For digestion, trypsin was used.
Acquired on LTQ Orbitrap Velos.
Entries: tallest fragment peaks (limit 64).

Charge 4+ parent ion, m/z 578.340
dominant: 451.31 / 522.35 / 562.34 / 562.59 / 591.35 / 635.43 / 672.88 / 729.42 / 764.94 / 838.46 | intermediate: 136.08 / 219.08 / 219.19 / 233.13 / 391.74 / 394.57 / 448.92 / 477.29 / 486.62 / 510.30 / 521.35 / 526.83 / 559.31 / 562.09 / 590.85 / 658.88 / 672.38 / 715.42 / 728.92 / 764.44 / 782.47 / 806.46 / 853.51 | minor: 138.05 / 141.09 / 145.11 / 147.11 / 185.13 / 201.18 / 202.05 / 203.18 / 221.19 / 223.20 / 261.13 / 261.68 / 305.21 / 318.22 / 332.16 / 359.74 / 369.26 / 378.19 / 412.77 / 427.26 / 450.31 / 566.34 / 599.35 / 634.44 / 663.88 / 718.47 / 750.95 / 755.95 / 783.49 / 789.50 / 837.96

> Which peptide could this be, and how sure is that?
(itraq8)-K(itraq8)SEVEYLAM(ox)LAK(itraq8)
Certainty: 0.99
Next best: none found

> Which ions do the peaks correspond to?
136.08 -> Y immonium, 185.13 -> LA internal, 219.08 -> AM(ox) internal, 233.13 -> M(ox)L-CO internal, 261.13 -> M(ox)L internal, 261.68 -> y2^2, 305.21 -> whole tag, 318.22 -> y3^2, 332.16 -> LAM(ox) internal, 359.74 -> y4-CH4SO^2, 369.26 -> b1^2, 391.74 -> y4^2, 412.77 -> b2^2, 427.26 -> y5^2, 451.31 -> y1, 477.29 -> b3^2, 522.35 -> y2, 526.83 -> b4^2, 562.34 -> parent-CH4SO^4, 562.59 -> parent-CH4SO^4+i, 591.35 -> b5^2, 635.43 -> y3, 663.88 -> b6-H2O^2, 672.88 -> b6^2, 718.47 -> y4-CH4SO, 729.42 -> b7^2, 764.94 -> b8^2, 782.47 -> y4, 838.46 -> b9^2, 853.51 -> y5

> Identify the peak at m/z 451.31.
The peak at m/z 451.31 comes from y1, that is, the last residue (K), charge 1+.

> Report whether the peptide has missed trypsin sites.
Missed sites: 1, after K1.

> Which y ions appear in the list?
y1, y2, y3, y4 and y5.